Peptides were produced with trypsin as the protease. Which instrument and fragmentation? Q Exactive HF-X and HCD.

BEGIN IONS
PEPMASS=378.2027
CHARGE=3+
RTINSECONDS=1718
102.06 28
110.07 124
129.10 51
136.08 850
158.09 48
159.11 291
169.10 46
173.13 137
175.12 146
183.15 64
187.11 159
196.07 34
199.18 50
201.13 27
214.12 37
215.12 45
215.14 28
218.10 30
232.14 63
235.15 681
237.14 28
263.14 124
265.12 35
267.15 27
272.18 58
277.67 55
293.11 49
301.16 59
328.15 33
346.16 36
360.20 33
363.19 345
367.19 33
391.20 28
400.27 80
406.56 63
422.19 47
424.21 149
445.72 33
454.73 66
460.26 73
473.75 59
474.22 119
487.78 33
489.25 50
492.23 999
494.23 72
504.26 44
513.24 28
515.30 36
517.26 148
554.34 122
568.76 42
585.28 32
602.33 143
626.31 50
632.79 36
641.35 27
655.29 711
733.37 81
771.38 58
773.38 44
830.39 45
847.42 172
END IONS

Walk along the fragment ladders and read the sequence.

Precursor m/z = 378.2027, charge = 3+, neutral mass = 1131.586 Da.

The y-ion series, read from the C-terminus, with a start of 19.018 (water plus a proton):
y1 175.12: +156.10 = R
y2 272.18: +97.06 = P
y3 400.27: +128.09 = K
y4 515.30: +115.03 = D
y5 602.33: +87.03 = S
y6 733.37: +131.04 = M
y7 847.42: +114.05 = N
What remains between the final y ion and the whole peptide (MH+)? 285.17 = a stretch that the mass alone does not identify

From these steps alone: (285.17 Da)NMSDKPR.

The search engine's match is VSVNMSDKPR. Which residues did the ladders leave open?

285.17 = VSV (calculated 285.169)
Total: 1131.571 Da calculated, 1131.586 Da from the precursor.

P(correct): 0.99
Peak annotations:
* 158.09 = y1-NH3
* 159.11 = a2
* 169.10 = b2-H2O
* 175.12 = y1
* 187.11 = b2
* 272.18 = y2
* 301.16 = int SVN
* 367.19 = y6++
* 400.27 = y3
* 424.21 = y7++
* 473.75 = y8++
* 515.30 = y4
* 517.26 = y9++
* 602.33 = y5
* 733.37 = y6
* 830.39 = y7-NH3
* 847.42 = y7